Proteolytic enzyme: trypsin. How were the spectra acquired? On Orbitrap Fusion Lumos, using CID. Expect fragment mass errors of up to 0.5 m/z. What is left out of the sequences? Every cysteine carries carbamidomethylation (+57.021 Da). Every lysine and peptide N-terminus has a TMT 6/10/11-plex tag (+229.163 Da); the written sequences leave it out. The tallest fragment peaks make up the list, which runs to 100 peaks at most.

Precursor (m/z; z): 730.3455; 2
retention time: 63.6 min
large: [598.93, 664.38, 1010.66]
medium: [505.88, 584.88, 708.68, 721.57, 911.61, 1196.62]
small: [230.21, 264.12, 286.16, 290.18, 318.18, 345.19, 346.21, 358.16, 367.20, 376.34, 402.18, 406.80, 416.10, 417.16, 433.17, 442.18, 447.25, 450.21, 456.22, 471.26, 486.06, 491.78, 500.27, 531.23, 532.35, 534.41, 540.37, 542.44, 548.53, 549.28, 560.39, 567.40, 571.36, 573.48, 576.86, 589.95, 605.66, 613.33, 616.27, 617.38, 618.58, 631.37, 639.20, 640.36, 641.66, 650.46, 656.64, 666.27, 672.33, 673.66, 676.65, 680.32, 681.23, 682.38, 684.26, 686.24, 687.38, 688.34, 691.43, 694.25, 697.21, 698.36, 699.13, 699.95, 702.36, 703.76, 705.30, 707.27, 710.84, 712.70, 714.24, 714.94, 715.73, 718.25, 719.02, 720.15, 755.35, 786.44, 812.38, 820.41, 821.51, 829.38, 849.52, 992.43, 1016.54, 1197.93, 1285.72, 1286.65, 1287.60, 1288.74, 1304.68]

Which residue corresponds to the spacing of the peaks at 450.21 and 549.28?
The spacing comes out at 99.07. That corresponds to valine (V), residue mass 99.07.

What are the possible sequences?
HGTDDGVVWMN
ID confidence: almost certain

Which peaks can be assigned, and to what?
- y2, 264.12
- y3-NH3, 433.17
- y3, 450.21
- b7^2, 456.22
- b8^2, 505.88
- y4, 549.28
- b9^2, 598.93
- b4, 640.36
- b10^2, 664.38
- y6, 705.30
- precursor-H2O^2, 721.57
- b5, 755.35
- b7, 911.61
- b8, 1010.66
- b9, 1196.62